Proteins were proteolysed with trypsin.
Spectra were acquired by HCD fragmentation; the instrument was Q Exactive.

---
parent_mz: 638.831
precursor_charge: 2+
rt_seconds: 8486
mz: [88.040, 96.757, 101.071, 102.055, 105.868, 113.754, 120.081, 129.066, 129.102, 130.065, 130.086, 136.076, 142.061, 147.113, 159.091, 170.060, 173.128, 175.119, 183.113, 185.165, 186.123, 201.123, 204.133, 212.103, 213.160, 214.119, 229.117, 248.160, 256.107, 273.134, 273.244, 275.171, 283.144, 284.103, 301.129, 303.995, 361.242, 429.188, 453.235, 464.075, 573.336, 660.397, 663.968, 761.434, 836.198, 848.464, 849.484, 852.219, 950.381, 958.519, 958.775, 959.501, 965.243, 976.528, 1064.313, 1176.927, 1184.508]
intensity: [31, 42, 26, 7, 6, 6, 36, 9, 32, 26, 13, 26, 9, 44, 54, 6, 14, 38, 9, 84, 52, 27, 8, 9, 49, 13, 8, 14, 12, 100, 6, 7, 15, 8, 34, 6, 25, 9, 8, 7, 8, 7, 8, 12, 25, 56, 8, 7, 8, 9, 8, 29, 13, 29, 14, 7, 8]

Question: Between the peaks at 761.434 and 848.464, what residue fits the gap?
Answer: The spacing comes out at 87.030. That corresponds to serine (S), residue mass 87.032.

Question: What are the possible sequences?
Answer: NWQSTEAVLTK (firm)

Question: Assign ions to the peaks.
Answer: a2 (273.134), y8 (848.464), imm. W (159.091), y1 (147.113), b2 (301.129), y1-H2O (129.102), y9-NH3 (959.501), y9 (976.528), imm. Q (101.071), y3 (361.242), y2 (248.160), y1-NH3 (130.086), y7 (761.434), y9-H2O (958.519), b3 (429.188), b2-NH3 (284.103), imm. E (102.055), y6 (660.397)

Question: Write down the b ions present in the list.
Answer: b2 and b3.